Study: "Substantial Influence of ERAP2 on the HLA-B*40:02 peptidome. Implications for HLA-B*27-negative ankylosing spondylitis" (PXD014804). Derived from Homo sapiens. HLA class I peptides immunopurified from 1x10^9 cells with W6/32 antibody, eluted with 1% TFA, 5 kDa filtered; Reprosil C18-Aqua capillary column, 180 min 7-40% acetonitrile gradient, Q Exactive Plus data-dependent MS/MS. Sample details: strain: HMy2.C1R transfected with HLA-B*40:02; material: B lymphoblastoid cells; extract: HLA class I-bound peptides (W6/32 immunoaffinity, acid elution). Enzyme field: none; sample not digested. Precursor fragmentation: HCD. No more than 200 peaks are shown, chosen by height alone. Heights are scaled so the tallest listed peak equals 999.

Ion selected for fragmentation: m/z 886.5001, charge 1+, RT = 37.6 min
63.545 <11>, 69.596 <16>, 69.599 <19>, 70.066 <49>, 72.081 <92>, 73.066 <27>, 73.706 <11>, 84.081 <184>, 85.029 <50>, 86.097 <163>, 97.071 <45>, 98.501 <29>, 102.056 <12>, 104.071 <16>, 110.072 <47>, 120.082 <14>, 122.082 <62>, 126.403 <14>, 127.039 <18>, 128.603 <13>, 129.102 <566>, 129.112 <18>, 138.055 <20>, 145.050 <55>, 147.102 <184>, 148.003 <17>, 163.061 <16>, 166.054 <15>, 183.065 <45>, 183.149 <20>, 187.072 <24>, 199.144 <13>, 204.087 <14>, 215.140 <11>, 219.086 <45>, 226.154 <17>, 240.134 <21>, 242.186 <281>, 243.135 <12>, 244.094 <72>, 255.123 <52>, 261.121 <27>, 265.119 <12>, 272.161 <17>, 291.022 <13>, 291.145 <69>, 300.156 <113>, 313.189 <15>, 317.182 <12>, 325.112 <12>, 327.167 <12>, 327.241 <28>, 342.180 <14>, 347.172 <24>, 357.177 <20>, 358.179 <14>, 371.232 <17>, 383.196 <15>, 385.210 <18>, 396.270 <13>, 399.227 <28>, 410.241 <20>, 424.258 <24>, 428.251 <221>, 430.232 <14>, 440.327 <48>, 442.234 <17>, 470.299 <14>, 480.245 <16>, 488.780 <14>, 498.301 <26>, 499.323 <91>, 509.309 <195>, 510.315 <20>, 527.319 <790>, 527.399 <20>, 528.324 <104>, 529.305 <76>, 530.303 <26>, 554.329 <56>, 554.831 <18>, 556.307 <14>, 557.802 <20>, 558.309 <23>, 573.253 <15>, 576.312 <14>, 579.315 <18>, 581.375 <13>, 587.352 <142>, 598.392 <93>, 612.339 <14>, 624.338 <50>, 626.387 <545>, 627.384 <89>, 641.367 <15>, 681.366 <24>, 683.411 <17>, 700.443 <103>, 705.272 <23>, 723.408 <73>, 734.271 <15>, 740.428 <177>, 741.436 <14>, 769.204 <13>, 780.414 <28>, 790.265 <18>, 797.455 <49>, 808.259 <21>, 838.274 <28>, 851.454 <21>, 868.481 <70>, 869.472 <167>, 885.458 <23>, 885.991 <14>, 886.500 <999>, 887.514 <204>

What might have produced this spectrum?
GELKVVNGA
ID confidence: near certain
Alternative assignments: none found

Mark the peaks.
261.121 (y3), 587.352 (y6), 700.443 (y7), 187.072 (b2), 300.156 (b3), 428.251 (b4), 527.319 (b5), 626.387 (b6), 740.428 (b7), 797.455 (b8), 342.180 (y4-H2O), 442.234 (y5-NH3), 683.411 (y7-NH3), 410.241 (b4-H2O), 509.309 (b5-H2O), 723.408 (b7-NH3), 272.161 (a3), 499.323 (a5), 598.392 (a6), 868.481 (precursor-H2O), 869.472 (precursor-NH3), 886.500 (precursor), 199.144 (internal VV), 215.140 (internal EL-CO), 242.186 (internal LK), 243.135 (internal EL), 313.189 (internal VVN), 327.241 (internal KVV), 371.232 (internal ELK), 440.327 (internal LKVV), 470.299 (internal ELKV), 72.081 (Imm-V), 84.081 (Imm-K-NH3), 86.097 (Imm-L/I), 102.056 (Imm-E), 510.315 (b5-H2O+i), 528.324 (b5+i), 741.436 (b7+i)

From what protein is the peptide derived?
Splicing factor 3B subunit 1 (SF3B1, O75533), residues 179 to 187.

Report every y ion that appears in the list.
y3, y6 and y7.

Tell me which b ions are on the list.
b2, b3, b4, b5, b6, b7 and b8.